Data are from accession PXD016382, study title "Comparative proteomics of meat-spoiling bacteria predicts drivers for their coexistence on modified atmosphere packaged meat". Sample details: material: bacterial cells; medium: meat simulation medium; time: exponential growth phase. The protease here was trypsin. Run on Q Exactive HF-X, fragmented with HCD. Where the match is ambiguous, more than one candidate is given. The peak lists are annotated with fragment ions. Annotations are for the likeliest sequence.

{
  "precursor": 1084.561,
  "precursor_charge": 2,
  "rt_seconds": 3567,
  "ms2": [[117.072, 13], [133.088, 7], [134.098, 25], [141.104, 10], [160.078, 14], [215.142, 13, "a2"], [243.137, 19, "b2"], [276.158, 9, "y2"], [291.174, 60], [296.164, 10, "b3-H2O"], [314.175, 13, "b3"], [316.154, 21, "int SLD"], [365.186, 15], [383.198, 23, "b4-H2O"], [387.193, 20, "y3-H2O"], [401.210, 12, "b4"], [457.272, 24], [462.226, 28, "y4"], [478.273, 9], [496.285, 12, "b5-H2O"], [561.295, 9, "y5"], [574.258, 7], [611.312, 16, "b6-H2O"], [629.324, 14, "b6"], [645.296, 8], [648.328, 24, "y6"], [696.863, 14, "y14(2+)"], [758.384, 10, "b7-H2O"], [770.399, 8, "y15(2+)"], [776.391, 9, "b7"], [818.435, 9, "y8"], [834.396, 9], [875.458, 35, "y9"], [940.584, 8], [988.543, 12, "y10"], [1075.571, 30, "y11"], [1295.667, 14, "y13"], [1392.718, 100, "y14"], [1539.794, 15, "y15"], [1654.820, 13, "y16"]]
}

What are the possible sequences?
ELASLDFPGYSIGGLSVGEEK (confidence 99%)